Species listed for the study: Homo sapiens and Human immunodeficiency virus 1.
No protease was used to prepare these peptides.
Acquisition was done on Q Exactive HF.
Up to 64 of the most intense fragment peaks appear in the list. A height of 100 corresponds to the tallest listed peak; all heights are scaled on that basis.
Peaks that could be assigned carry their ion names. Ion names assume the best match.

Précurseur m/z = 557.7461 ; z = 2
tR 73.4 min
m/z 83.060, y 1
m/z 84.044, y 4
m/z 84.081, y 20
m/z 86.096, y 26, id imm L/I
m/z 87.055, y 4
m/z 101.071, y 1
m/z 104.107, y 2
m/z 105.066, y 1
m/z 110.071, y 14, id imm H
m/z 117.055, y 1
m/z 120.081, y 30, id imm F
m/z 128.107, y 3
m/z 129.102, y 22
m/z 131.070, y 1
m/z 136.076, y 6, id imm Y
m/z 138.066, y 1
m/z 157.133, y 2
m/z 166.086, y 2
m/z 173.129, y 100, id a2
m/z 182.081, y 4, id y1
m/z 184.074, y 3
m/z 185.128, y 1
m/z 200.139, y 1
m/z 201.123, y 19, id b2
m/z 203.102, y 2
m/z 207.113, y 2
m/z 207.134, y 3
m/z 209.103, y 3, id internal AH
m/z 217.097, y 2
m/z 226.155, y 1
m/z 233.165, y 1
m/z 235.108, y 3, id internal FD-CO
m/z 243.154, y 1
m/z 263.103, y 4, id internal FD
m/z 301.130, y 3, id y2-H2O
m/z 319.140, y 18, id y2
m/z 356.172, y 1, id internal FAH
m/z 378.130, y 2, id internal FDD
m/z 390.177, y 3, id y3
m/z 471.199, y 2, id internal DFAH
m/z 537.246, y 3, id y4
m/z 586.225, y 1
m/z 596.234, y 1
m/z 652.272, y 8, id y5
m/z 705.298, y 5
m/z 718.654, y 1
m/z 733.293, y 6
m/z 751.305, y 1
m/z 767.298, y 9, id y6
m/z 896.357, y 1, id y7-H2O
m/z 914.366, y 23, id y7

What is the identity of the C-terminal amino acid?
Y = tyrosine.

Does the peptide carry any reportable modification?
Modifications to report: none.

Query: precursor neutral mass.
With 1.00728 as the proton mass, (m/z − 1.00728) × 2 = 1113.478 Da.

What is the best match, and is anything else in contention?
SIFDDFAHY (0.99)

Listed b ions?
b2.

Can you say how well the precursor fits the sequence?
Calculated m/z 557.7456 implies an error of +0.8 ppm.

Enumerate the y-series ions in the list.
y1, y2, y3, y4, y5, y6 and y7.

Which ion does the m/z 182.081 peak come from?
That's y1 at m/z 182.081, in other words the last residue (Y), charge 1+.